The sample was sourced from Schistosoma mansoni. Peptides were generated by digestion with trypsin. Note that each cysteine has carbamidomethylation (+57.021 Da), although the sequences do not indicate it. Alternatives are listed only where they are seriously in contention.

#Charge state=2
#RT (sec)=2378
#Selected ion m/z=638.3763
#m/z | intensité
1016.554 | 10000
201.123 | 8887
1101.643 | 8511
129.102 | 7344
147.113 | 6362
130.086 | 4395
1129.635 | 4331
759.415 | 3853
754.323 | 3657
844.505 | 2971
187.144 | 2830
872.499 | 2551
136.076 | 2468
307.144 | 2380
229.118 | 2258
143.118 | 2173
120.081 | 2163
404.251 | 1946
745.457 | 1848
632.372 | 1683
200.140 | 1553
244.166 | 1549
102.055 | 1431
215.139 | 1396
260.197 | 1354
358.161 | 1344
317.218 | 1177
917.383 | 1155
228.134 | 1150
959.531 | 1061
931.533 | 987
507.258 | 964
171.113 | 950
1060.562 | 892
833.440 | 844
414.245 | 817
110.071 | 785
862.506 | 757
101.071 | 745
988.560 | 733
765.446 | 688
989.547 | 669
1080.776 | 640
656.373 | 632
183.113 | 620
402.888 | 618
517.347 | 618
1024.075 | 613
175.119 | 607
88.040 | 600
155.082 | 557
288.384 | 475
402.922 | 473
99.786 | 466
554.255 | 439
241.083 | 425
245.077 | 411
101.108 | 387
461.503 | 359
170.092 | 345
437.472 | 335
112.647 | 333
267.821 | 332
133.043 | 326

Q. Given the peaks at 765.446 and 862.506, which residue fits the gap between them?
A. For a gap of 97.060, the match is proline (P), with residue mass 97.053.

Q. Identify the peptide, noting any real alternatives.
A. AVSRPTFISGLK 0.99

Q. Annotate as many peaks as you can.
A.
101.11,immonium K
120.08,immonium F
129.10,y1-H2O
130.09,y1-NH3
143.12,a2
147.11,y1
171.11,b2
183.11,internal IS-H2O
201.12,internal IS
260.20,y2
317.22,y3
404.25,y4
414.25,b4
759.42,b7
765.45,y7
844.51,a8
862.51,y8
872.50,b8
931.53,a9
959.53,b9
988.56,a10
1016.55,b10
1101.64,a11
1129.64,b11
Probably co-isolated: DLEYSCSLCK (2+, m/z 637.77): b2 229.12, y2 307.14, b3 358.16, y4 507.26, y6 754.32, y7 917.38